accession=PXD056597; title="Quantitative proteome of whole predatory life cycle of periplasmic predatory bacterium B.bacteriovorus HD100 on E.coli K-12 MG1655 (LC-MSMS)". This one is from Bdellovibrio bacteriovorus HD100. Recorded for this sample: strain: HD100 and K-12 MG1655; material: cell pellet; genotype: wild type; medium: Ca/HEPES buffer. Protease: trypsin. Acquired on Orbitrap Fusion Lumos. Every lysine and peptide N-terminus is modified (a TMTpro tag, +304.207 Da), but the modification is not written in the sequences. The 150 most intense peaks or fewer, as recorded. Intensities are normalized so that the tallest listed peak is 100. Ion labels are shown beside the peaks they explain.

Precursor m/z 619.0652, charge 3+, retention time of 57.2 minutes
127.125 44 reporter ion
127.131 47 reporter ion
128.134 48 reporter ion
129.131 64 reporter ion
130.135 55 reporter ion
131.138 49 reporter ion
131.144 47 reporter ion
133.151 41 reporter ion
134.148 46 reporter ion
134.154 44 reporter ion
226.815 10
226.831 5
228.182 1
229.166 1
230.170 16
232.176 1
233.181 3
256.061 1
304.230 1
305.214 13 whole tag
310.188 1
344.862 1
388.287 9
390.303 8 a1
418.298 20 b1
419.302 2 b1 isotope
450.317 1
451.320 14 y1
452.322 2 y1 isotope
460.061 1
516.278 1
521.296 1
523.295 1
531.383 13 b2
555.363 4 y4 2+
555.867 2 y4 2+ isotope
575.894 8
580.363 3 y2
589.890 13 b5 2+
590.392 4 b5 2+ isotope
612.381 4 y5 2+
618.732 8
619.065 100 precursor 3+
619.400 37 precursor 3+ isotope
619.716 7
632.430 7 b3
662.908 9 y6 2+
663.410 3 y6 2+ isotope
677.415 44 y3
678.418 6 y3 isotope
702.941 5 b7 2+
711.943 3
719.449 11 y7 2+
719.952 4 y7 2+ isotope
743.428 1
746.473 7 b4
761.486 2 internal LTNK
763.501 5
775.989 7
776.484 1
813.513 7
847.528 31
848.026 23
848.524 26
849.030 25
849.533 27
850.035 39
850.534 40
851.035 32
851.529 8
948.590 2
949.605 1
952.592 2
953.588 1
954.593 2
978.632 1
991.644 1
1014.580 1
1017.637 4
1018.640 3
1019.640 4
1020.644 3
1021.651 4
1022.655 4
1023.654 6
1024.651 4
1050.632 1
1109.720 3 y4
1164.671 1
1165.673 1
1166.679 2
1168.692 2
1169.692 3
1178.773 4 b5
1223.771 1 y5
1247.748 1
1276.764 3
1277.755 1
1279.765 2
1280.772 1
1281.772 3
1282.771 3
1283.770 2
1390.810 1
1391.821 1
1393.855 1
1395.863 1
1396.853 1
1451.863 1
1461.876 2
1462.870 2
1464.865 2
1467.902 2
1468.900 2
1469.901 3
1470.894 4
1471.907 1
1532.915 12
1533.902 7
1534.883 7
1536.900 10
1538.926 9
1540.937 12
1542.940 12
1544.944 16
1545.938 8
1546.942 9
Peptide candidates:
- LLTNKPEK (prob. 0.99)
Monoisotopic mass: 1854.1760 Da
Mass error: -1.2 ppm
Bonds covered: 7 of 7
From protein: 3,4-dihydroxy-2-butanone 4-phosphate synthase (ribA, Q6MIV8)
Organism: Bdellovibrio bacteriovorus
Precursor neutral mass: 1854.174 Da